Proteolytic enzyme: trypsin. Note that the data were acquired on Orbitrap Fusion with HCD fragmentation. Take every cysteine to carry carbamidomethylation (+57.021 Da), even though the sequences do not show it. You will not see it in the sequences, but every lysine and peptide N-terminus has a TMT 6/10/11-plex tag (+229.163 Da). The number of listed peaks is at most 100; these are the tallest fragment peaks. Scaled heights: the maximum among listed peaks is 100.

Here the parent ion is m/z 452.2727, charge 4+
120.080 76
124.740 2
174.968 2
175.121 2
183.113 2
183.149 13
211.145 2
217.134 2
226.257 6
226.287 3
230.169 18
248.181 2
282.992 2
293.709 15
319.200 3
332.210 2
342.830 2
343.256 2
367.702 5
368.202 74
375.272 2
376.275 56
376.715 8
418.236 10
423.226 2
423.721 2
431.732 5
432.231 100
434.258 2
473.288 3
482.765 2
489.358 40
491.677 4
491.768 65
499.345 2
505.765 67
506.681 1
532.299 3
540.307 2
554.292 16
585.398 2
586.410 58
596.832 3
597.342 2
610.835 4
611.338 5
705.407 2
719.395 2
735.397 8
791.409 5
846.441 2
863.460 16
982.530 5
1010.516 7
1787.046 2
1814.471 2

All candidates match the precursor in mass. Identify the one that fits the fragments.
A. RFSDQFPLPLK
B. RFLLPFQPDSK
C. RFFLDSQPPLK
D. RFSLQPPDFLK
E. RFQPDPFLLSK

A = RFSDQFPLPLK. b and y ion matches: 12 for A, 1 for B, 5 for C, 3 for D and 1 for E.

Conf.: 0.99
Annotation: Imm-F 120.080; PL-CO internal 183.149; PL internal 211.145; tag ion 230.169; y3(2+) 293.709; b4(2+) 368.202; y1 376.275; b5-H2O(2+) 423.226; b5-NH3(2+) 423.721; b5(2+) 432.231; y2 489.358; b6(2+) 505.765; b7(2+) 554.292; y3 586.410; b8(2+) 610.835; b8(2+) M+1 611.338; b4 735.397; b5 863.460; a6 982.530; b6 1010.516